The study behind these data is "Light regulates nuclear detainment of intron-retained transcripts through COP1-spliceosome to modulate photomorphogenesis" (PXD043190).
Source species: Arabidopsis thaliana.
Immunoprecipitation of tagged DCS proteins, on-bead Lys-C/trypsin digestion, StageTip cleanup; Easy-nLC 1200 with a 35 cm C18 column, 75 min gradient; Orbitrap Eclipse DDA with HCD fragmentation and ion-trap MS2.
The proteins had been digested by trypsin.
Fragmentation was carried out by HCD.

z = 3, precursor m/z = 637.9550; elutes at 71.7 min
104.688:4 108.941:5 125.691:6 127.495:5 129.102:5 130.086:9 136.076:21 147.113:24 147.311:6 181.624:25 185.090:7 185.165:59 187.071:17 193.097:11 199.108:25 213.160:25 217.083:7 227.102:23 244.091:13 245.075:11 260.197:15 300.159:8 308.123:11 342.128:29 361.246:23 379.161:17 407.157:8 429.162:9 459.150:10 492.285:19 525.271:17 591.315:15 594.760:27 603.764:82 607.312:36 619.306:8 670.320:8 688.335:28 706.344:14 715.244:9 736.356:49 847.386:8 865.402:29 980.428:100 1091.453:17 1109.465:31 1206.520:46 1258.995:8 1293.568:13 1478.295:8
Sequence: VLGEGYSPEDEEDMTIK
Posterior probability: 99%
PTMs: none; Elemental formula: C81H126N18O33S; Calculated monoisotopic mass: 1910.8455 Da; Error: -1.2 ppm; Bonds covered: 12 of 16; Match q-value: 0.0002
Interpreted peaks:
m/z 147.113: y1+
m/z 260.197: y2+
m/z 361.246: y3+
m/z 492.285: y4+
m/z 607.312: y5+
m/z 736.356: y6+
m/z 865.402: y7+
m/z 980.428: y8+
m/z 1109.465: y9+
m/z 1206.520: y10+
m/z 603.764: y10++
m/z 1293.568: y11+
m/z 213.160: b2+
m/z 619.306: b6+
m/z 706.344: b7+
m/z 129.102: y1-H2O+
m/z 130.086: y1-NH3+
m/z 847.386: y7-H2O+
m/z 1091.453: y9-H2O+
m/z 594.760: y10-H2O++
m/z 688.335: b7-H2O+
m/z 185.165: a2+
m/z 591.315: a6+
m/z 185.090: internal SP
m/z 187.071: internal GE
m/z 199.108: internal PE-CO
m/z 217.083: internal ED-CO
m/z 227.102: internal PE
m/z 244.091: internal GEG
m/z 245.075: internal ED
m/z 308.123: internal GYS
m/z 342.128: internal PED
m/z 407.157: internal GEGY
m/z 429.162: internal SPED
m/z 715.244: internal PEDEED
m/z 136.076: Imm-Y